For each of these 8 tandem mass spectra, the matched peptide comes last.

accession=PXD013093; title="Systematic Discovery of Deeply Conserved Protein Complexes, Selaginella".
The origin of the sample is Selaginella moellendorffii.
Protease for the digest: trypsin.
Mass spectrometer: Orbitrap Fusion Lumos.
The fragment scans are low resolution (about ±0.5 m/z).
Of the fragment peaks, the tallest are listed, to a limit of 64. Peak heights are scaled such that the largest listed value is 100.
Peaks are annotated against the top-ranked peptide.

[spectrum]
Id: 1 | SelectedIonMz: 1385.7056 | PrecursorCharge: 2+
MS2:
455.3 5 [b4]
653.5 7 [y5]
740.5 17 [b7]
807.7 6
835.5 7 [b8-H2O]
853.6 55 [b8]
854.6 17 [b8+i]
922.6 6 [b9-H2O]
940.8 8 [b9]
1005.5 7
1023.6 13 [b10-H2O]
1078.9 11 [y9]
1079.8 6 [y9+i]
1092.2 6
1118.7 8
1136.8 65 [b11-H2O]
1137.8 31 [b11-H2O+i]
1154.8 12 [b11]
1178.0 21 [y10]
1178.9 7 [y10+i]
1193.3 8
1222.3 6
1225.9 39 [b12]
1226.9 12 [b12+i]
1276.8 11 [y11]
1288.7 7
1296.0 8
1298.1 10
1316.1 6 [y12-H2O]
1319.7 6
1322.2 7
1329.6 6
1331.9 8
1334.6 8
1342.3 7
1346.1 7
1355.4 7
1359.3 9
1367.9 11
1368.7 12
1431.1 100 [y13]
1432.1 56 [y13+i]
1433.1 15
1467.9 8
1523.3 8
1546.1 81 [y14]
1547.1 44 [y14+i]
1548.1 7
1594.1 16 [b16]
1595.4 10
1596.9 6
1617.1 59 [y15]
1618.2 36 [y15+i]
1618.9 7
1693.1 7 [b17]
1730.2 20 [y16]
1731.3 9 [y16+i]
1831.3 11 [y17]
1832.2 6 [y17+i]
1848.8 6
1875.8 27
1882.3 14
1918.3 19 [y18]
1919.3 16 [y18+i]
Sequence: [Gln->pyro-Glu]-QLDDLGDISTLADPGVVAQLIEFTEK, probable
Mods: cyclisation to pyroglutamate on the N-terminus; Formula: C123H196N28O44; Calculated monoisotopic mass: 2769.3960 Da; Bonds covered: 12 of 25; Organism: Selaginella moellendorffii

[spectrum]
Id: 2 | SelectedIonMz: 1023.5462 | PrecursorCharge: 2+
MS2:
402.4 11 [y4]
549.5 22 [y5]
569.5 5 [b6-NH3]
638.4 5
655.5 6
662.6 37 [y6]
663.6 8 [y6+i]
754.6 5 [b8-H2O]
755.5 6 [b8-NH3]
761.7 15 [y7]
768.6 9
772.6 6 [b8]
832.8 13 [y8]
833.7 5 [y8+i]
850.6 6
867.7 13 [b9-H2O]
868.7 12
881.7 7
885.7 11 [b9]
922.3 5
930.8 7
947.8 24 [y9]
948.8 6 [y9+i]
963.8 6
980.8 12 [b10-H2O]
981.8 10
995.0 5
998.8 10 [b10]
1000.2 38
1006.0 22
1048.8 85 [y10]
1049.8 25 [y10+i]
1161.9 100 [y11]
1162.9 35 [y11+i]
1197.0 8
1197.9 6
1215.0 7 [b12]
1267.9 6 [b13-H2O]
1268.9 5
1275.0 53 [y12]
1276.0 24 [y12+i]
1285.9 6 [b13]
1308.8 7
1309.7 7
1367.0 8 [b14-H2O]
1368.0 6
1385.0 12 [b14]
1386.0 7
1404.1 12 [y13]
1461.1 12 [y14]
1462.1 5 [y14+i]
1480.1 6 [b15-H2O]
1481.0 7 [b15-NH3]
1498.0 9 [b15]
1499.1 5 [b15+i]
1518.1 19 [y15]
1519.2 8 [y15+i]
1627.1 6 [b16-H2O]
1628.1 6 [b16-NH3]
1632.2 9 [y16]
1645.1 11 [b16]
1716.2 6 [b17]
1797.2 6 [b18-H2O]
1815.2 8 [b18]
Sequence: VSIDNGGEIITDAVLFAVGR, confident
Mods: none; Formula: C90H148N24O30; Calculated monoisotopic mass: 2045.0793 Da; Bonds covered: 15 of 19; Organism: Selaginella moellendorffii

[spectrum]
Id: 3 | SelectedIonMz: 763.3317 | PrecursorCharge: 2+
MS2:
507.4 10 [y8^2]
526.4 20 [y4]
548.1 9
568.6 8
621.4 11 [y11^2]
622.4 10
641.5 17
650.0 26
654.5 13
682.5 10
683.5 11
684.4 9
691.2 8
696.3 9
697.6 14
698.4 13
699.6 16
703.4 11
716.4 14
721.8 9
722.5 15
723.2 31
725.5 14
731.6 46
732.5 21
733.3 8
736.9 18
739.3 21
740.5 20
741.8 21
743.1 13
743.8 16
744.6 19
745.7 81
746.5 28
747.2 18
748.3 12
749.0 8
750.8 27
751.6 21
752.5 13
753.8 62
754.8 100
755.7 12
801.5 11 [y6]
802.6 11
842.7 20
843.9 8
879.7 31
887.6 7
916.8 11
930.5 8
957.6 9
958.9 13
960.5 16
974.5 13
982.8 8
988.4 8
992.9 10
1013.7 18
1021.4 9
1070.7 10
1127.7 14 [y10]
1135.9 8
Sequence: INGNGGPDFQGM[Oxidation]M[Oxidation]R, confident
Mods: oxidation on M12 and oxidation on M13; Formula: C61H96N20O22S2; Calculated monoisotopic mass: 1524.6449 Da; Bonds covered: 5 of 13

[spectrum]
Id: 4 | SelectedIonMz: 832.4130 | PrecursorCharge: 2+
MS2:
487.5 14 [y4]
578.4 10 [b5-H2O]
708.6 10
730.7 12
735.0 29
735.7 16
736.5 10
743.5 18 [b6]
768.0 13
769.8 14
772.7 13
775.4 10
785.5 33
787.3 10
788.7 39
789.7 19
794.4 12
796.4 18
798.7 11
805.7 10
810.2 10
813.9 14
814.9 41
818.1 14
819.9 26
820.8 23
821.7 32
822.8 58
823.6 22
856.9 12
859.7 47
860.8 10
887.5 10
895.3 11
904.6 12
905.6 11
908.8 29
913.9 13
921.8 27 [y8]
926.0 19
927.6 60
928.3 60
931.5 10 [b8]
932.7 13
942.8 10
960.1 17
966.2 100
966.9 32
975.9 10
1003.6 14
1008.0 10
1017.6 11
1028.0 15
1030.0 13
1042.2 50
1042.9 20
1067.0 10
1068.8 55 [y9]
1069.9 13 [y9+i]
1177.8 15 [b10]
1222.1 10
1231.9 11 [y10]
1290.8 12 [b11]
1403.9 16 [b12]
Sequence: DDTTYFTSFVLINK, probable
Mods: none; Formula: C77H114N16O25; Calculated monoisotopic mass: 1662.8141 Da; Bonds covered: 7 of 13

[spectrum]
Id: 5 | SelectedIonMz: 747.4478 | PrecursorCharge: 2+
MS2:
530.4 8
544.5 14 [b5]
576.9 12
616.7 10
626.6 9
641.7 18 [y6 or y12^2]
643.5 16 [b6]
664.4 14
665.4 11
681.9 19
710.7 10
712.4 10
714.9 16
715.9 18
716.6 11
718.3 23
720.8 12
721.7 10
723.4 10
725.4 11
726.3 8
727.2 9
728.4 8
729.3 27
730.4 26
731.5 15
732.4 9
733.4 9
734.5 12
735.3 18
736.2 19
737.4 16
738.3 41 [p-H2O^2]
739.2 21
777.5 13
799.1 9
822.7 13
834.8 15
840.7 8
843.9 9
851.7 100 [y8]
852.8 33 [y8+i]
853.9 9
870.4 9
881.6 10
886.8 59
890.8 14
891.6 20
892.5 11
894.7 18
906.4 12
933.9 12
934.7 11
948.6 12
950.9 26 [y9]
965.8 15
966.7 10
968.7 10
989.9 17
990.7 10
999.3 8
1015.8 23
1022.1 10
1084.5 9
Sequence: VIEAMVPLLKPGAR, probable
Mods: none; Formula: C68H120N18O17S; Calculated monoisotopic mass: 1492.8800 Da; Bonds covered: 2 of 13

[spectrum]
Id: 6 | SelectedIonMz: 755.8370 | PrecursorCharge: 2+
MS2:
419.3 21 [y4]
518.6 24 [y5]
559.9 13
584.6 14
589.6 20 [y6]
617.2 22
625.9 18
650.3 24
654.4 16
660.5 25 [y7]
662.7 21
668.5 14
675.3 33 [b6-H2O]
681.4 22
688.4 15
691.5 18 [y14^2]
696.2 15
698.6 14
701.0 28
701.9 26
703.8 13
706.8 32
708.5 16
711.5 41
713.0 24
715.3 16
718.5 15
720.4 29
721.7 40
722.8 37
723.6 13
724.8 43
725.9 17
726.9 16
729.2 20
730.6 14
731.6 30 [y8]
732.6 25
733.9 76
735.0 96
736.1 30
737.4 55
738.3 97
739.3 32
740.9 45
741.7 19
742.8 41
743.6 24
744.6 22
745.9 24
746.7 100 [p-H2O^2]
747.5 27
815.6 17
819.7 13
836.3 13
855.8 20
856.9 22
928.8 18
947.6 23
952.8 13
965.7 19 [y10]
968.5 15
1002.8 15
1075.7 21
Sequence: EMNGNM[Oxidation]SAAAVNASK, probable
Mods: oxidation on M6; Formula: C58H99N19O24S2; Calculated monoisotopic mass: 1509.6552 Da; Bonds covered: 7 of 14; Organism: Selaginella moellendorffii

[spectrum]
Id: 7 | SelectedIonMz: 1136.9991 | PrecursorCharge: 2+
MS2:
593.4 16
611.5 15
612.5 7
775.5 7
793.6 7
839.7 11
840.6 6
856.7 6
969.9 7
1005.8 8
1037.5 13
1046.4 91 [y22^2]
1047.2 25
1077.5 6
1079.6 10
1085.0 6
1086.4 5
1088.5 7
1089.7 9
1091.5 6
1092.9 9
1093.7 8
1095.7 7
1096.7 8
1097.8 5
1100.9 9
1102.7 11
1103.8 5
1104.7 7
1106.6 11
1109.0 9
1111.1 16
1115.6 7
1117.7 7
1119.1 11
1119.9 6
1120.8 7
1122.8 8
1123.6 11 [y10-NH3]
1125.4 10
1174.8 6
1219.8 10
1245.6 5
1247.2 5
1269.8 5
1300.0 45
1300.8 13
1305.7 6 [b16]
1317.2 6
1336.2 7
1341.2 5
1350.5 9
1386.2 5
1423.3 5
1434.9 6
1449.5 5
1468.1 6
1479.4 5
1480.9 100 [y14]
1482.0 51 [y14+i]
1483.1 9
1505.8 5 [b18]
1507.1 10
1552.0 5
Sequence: [Gln->pyro-Glu]-QAPPSGGGSAPGGETAEAEYDDVK, probable
Mods: cyclisation to pyroglutamate on the N-terminus; Formula: C95H141N25O40; Calculated monoisotopic mass: 2271.9768 Da; Bonds covered: 4 of 23

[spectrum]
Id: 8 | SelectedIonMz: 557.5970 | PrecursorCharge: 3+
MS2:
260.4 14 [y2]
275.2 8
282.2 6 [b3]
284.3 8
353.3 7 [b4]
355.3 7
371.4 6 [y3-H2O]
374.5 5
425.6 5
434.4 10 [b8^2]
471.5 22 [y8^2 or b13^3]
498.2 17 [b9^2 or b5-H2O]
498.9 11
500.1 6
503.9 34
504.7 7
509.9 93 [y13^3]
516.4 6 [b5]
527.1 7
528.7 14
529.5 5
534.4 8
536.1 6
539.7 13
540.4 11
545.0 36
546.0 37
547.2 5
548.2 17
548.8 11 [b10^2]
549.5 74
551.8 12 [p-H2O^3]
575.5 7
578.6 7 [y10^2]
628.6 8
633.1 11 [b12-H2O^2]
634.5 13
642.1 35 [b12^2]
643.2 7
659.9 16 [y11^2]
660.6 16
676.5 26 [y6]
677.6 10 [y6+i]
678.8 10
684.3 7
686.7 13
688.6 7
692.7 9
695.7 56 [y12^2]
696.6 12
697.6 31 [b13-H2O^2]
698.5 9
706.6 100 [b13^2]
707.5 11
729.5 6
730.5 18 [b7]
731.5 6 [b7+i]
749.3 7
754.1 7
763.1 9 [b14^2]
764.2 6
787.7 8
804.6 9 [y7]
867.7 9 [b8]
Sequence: SGHAYVDHQTADEIK, confident
Mods: none; Formula: C71H107N21O26; Calculated monoisotopic mass: 1669.7696 Da; Bonds covered: 11 of 14